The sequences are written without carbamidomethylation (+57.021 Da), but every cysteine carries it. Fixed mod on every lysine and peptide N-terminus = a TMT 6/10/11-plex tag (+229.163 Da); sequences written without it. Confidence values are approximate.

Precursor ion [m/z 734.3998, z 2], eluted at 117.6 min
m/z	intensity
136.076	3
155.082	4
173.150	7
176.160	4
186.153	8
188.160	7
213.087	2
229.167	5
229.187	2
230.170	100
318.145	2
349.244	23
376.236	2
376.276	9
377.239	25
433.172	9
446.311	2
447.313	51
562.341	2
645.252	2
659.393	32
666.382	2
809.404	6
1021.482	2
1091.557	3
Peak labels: 136.076 [imm(Y)], 155.082 [PG internal], 213.087 [DP internal], 230.170 [intact tag], 318.145 [PGY internal], 349.244 [a1], 376.276 [y1], 377.239 [b1], 433.172 [PGYD internal], 447.313 [y2], 562.341 [y3], 645.252 [PGYDPD internal], 659.393 [y4], 809.404 [b5], 1021.482 [b7], 1091.557 [y8]
Peptide: FPGYDPDAK (near certain)
Modifications: only the fixed ones
Mass error: +2.7 ppm
Source protein: Large ribosomal subunit protein uL18 C-terminal eukaryotes domain-containing protein (EMIHUDRAFT_434648, R1D1T8)
Position in protein: 179-187
Protein's organism: Emiliania huxleyi
Measured neutral mass: 1466.785 Da
Residues the ladder does not order: P2-D5

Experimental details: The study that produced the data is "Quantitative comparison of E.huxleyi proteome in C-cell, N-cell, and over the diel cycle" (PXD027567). Sample species: Emiliania huxleyi. Protein cleavage by trypsin. Fragment spectra were generated by HCD and measured on Q Exactive HF.